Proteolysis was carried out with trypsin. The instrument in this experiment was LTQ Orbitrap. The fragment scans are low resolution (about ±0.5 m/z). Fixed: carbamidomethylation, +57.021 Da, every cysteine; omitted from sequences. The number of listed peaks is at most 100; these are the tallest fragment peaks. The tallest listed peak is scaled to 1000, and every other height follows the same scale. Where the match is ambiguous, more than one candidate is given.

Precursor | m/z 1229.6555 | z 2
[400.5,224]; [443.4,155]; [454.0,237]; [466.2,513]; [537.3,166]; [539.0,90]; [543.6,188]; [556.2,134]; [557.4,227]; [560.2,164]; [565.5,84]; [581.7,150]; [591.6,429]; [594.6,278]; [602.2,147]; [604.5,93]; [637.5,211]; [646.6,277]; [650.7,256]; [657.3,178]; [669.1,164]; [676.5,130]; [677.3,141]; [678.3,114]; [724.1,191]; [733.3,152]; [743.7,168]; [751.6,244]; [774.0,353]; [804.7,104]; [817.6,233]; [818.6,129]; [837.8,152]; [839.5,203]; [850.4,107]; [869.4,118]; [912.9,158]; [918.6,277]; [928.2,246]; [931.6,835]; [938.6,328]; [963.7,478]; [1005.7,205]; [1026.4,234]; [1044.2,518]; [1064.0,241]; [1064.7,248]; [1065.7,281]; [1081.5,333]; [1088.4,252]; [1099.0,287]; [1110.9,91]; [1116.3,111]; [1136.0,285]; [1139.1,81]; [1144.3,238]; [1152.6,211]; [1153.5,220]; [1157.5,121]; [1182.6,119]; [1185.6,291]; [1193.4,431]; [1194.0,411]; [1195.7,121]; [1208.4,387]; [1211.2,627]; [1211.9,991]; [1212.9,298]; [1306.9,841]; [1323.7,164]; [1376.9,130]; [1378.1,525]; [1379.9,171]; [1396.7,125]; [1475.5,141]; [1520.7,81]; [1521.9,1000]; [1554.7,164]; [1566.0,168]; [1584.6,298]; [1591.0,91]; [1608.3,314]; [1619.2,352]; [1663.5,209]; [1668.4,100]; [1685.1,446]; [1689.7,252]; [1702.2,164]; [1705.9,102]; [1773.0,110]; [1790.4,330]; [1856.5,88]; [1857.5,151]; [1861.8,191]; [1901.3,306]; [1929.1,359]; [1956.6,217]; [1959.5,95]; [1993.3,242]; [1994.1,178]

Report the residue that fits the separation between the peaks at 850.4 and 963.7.
Delta = 113.3; match: leucine or isoleucine (L/I) (residue mass 113.1).

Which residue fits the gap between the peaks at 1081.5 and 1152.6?
A gap of 71.1 fits alanine (A), residue mass 71.0.

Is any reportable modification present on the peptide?
Yes. Reportable: a heavy SILAC label on K25.

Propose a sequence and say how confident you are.
AVSDASAGDYGSAIETLVTAISLIK[+6.0201], 99%

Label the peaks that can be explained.
* 466.2 = y4
* 751.6 = y7
* 850.4 = y8
* 963.7 = y9
* 1064.7 = y10
* 1306.9 = y12
* 1378.1 = y13
* 1521.9 = y15
* 1685.1 = y16
* 602.2 = b7
* 1081.5 = b12
* 1152.6 = b13
* 1689.7 = b18-H2O
* 1861.8 = b20-H2O
* 1194.0 = y24²⁺ or y11

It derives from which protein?
Cleavage and polyadenylation specificity factor subunit 6 (Cpsf6, Q6NVF9), residues 432 to 456.

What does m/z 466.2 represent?
The ion y4 gives the peak at m/z 466.2; it corresponds to the last 4 residues (SLIK), charge 1+.

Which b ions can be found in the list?
b7, b12 and b13.

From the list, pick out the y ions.
y4, y7, y8, y9, y10, y12, y13, y15 and y16.